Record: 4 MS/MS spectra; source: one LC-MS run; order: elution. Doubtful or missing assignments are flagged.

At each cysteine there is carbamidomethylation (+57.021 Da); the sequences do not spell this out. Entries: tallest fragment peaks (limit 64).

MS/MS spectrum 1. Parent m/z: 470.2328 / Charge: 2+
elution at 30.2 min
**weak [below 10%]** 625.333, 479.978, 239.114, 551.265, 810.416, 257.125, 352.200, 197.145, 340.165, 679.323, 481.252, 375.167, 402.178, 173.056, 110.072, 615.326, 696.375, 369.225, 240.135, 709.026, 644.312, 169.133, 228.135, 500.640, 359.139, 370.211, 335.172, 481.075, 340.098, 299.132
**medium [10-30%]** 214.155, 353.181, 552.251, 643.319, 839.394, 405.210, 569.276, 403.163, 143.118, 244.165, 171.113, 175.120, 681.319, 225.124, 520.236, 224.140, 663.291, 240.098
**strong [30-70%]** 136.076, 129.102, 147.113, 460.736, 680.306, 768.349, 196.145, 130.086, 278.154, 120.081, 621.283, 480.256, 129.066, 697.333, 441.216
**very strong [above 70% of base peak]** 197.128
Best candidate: QIQQYMK isolated at M+1
Confidence: high
Other possibilities: Q[Deamidated]IQQYMK, very low
Mods: none
Ions assigned (best match): y1-H2O at 129.102, y1-NH3 at 130.086, immonium Y at 136.076, y1 at 147.113, a2 at 214.155, b2-H2O at 224.140, b2-NH3 at 225.124, QQ internal at 257.125, y2 at 278.154, b3-H2O at 352.200, b3-NH3 at 353.181, b3 at 370.211, y3 at 441.216, parent-H2O 2+ at 460.736, b4-H2O at 480.256, y4-H2O at 551.265, y4-NH3 at 552.251, y4 at 569.276, b5-H2O at 643.319, y5-NH3 at 680.306, y5 at 697.333, y6 at 810.416

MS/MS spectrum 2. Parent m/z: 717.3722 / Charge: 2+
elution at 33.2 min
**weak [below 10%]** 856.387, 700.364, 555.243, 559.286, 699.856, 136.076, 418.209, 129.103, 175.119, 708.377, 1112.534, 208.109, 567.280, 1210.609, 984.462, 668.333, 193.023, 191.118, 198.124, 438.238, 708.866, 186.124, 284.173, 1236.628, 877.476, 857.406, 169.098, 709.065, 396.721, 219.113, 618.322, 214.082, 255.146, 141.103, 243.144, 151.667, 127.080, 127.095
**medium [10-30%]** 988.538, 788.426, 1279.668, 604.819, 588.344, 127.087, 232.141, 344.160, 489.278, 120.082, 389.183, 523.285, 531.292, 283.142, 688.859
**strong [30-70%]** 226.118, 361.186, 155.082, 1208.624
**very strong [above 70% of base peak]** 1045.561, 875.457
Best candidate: GPAYGLSREVQQ[Deamidated]K
Confidence: moderate
Other possibilities: GPAYGLSREVQ[Deamidated]QK, very low
Ions assigned (best match): a2 at 127.087, y1-H2O at 129.103, immonium Y at 136.076, PA-CO internal at 141.103, b2 at 155.082, PA internal at 169.098, a3 at 198.124, b3-H2O at 208.109, b3 at 226.118, a4 at 361.186, b4 at 389.183, y9 2+ at 523.285, a6 at 531.292, b6 at 559.286, y10 2+ at 604.819, y12 2+ at 688.859, parent-NH3 2+ at 708.866, y6 at 788.426, y7 at 875.457, y8 at 988.538, y9 at 1045.561, y10 at 1208.624, y11 at 1279.668

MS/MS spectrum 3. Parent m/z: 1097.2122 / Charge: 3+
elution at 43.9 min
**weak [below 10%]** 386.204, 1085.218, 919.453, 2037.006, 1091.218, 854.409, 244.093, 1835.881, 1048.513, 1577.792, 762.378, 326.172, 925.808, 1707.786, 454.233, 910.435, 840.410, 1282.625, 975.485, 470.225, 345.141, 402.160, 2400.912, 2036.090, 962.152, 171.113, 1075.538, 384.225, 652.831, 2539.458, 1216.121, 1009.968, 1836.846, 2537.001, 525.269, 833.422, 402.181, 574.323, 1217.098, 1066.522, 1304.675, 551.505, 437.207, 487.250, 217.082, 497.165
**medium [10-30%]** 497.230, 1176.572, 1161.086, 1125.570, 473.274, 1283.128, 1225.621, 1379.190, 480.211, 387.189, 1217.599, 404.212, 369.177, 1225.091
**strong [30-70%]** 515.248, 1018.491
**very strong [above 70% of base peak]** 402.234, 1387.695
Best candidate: LGTDQPLDQATISLQMGTNKGASQAGMTAPGTK isolated at M+1
Confidence: high
Mods: none
Ions assigned: b2 at 171.113, TD internal at 217.082, DQ internal at 244.093, PLD internal at 326.172, TDQ internal at 345.141, b4-H2O at 369.177, y4-H2O at 384.225, b4 at 387.189, GTDQ internal at 402.160, y4 at 402.234, DQPL internal at 454.233, y5 at 473.274, a5 at 487.250, b5-H2O at 497.230, b5 at 515.248, PLDQA internal at 525.269, y6 at 574.323, y14 2+ at 652.831, y8 at 762.378, y9 at 833.422, b8 at 840.410, y18 2+ at 854.409, y21 2+ at 1018.491, y11 at 1048.513, y22-NH3 2+ at 1066.522, parent-NH3 3+ at 1091.218, y23 2+ at 1125.570, y24 2+ at 1161.086, y13 at 1176.572, y25-H2O 2+ at 1216.121, y26 2+ at 1282.625, y26 2+ M+1 at 1283.128, y14 at 1304.675, y28-NH3 2+ at 1379.190, y28 2+ at 1387.695, y19 at 1835.881

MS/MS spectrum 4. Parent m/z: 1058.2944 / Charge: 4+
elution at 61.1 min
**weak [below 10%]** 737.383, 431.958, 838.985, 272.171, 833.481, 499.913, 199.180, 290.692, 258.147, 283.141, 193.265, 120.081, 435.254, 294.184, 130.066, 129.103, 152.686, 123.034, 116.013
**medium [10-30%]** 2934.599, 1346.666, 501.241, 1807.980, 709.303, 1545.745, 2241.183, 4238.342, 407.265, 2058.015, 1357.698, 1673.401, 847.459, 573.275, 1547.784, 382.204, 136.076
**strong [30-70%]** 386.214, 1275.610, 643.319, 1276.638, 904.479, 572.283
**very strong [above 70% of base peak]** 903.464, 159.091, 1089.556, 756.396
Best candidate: EPLISGWLFFRYLAIGCYVGAATVGAAAWWFIAADGGPR
Confidence: high
Mods: only the fixed ones
Ions assigned: immonium F at 120.081, immonium Y at 136.076, immonium W at 159.091, ISG internal at 258.147, y2 at 272.171, y4 at 386.214, b4-H2O at 435.254, y5 at 501.241, y6 at 572.283, y7 at 643.319, y8 at 756.396, b14 2+ at 847.459, y9 at 903.464, y10 at 1089.556, y11 at 1275.610, y12 at 1346.666, y15 at 1545.745

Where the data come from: Source species: Homo sapiens. Digest: trypsin. Fragmentation method: HCD.